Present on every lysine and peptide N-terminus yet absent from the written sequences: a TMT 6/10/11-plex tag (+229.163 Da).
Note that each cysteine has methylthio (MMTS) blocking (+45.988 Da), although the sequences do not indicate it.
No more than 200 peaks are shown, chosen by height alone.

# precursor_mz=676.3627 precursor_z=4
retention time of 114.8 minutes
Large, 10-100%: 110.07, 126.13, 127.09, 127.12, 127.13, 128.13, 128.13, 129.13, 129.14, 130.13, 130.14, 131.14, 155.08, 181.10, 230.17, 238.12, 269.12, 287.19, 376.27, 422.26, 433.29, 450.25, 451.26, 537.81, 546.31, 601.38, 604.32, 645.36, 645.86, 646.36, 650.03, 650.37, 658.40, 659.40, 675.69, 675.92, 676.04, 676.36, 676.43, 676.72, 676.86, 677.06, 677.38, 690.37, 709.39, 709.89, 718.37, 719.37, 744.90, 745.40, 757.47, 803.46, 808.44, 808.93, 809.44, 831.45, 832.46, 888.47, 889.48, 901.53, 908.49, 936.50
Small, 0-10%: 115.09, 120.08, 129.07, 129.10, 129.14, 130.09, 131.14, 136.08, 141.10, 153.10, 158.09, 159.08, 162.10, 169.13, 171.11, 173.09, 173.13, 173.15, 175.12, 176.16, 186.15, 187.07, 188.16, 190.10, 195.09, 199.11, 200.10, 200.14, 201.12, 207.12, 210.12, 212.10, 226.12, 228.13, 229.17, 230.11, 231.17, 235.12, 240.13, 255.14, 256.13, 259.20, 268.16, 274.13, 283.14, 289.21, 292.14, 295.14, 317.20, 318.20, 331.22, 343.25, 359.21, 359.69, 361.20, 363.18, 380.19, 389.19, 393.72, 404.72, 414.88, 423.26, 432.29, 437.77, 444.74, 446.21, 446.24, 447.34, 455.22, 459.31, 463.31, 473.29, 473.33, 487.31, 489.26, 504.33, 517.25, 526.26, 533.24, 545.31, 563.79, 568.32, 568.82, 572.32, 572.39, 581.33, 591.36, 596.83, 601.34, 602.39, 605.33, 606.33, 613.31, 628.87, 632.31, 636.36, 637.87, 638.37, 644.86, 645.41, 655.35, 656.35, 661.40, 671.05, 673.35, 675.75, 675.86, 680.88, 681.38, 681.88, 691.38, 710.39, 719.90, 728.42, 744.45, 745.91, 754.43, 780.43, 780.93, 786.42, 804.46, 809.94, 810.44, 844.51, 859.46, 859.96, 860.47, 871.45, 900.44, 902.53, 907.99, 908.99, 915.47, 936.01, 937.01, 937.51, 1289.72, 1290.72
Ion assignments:
- 376.27: y1
- 433.29: y2
- 504.33: y3
- 601.38: y4
- 658.40: y5
- 757.47: y6
- 844.51: y7
- 901.53: y8
- 568.32: y10++
- 596.83: y11++
- 1289.72: y12
- 645.36: y12++
- 680.88: y13++
- 709.39: y14++
- 744.90: y15++
- 780.43: y16++
- 808.93: y17++
- 859.46: y18++
- 907.99: y19++
- 936.50: y20++
- 287.19: b1
- 450.25: b2
- 604.32: b4
- 718.37: b5
- 831.45: b6
- 888.47: b7
- 487.31: y3-NH3
- 636.36: y12-H2O++
- 871.45: b7-NH3
- 259.20: a1
- 422.26: a2
- 690.37: a5
- 803.46: a6
- 676.36: precursor++++
- 127.09: int(PG-CO)
- 129.07: int(GA)
- 155.08: int(PG)
- 159.08: int(TG)
- 171.11: int(IG)
- 181.10: int(PT-H2O)
- 195.09: int(HG)
- 199.11: int(PT)
- 200.10: int(GAA)
- 200.14: int(NI-CO)
- 207.12: int(PH-CO)
- 212.10: int(TGA-H2O)
- 226.12: int(GAP)
- 228.13: int(NI)
- 230.11: int(TGA)
- 235.12: int(PH)
- 238.12: int(GPT-H2O)
- 256.13: int(GPT)
- 268.16: int(IGP)
- 269.12: int(PGN)
- 283.14: int(GAPG)
- 292.14: int(GPH)
- 389.19: int(PGPH)
- 446.21: int(PGPHG)
- 455.22: int(PTGAAG)
- 533.24: int(PGPHGS)
- 110.07: H immonium
- 136.08: Y immonium
- 230.17: whole tag
- 126.13: reporter
- 127.12: reporter
- 127.13: reporter
- 128.13: reporter
- 128.13: reporter
- 129.13: reporter
- 129.14: reporter
- 129.14: reporter
- 130.13: reporter
- 130.14: reporter
- 131.14: reporter
- 131.14: reporter
- 231.17: whole tag 13C
- 423.26: a2 13C
- 451.26: b2 13C
- 568.82: y10++ 13C
- 602.39: y4 13C
- 605.33: b4 13C
- 606.33: b4 13C2
- 645.86: y12++ 13C
- 646.36: y12++ 13C2
- 659.40: y5 13C
- 681.38: y13++ 13C
- 681.88: y13++ 13C2
- 691.38: a5 13C
- 709.89: y14++ 13C
- 710.39: y14++ 13C2
- 719.37: b5 13C
- 745.40: y15++ 13C
- 745.91: y15++ 13C2
- 780.93: y16++ 13C
- 804.46: a6 13C
- 809.44: y17++ 13C
- 809.94: y17++ 13C2
- 810.44: y17++ 13C3
- 832.46: b6 13C
- 859.96: y18++ 13C
- 860.47: y18++ 13C2
- 889.48: b7 13C
- 902.53: y8 13C
- 908.49: y19++ 13C
- 908.99: y19++ 13C2
- 937.01: y20++ 13C
- 937.51: y20++ 13C2
- 1290.72: y12 13C
Top candidate: GYPGNIGPTGAAGAPGPHGSVGPAGK
Confidence: 0.99
Lower-ranked matches: nothing close
Modifications: only the fixed ones; Molecular formula: C114[13C]8H190N32[15N]2O35; Theoretical neutral mass: 2701.4342 Da; Error: -4.6 ppm; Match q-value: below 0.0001; Protein's organism: Rattus norvegicus; Precursor neutral mass: 2701.422 Da

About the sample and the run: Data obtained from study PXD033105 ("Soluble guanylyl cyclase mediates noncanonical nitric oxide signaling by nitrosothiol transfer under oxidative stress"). Species in the dataset: Mus musculus and Rattus norvegicus. Proteins were digested with trypsin. For these measurements the instrument was Q Exactive HF.